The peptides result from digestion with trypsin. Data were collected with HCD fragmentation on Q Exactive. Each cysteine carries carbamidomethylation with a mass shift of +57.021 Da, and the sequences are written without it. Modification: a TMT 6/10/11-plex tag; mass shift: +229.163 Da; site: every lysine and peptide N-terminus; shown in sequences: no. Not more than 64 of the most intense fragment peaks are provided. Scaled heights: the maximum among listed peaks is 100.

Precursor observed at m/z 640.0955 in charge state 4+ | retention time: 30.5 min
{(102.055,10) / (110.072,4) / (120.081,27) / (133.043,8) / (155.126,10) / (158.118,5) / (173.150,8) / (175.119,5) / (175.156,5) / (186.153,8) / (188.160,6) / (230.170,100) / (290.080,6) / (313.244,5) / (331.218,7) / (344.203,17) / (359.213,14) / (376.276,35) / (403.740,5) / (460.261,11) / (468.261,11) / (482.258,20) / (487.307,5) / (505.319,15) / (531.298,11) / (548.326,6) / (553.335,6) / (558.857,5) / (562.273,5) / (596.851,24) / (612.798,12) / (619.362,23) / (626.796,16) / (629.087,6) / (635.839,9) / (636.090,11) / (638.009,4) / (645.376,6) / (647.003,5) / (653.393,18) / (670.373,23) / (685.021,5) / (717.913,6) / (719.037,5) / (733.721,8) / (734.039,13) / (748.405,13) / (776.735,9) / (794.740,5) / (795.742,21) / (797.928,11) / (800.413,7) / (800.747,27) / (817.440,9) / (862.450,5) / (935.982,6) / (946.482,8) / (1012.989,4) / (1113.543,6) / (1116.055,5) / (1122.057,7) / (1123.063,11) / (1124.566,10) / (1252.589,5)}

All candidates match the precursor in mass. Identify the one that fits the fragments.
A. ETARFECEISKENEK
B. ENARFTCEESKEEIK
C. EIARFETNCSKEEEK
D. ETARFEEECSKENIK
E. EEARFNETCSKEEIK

Select A (ETARFECEISKENEK).

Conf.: 99%
Peak assignments:
- y1, 376.276
- y2, 505.319
- y3, 619.362
- y4, 748.405
- y5 2+, 553.335
- y6 2+, 596.851
- y7 2+, 653.393
- y8 2+, 717.913
- y9 2+, 797.928
- y10 2+, 862.450
- y11 2+, 935.982
- y14 3+, 733.721
- b1, 359.213
- b2, 460.261
- b3, 531.298
- b4 2+, 344.203
- b6 2+, 482.258
- b7 2+, 562.273
- b8, 1252.589
- b8 2+, 626.796
- b12 3+, 647.003
- b13 3+, 685.021
- y2-H2O, 487.307
- b4-NH3, 670.373
- b5-NH3, 817.440
- b6-NH3, 946.482
- a1, 331.218
- p-NH3 4+, 635.839
- EC internal, 290.080
- immonium E, 102.055
- immonium F, 120.081
- immonium C(cam), 133.043
- whole tag, 230.170
- p-NH3 4+ isotope, 636.090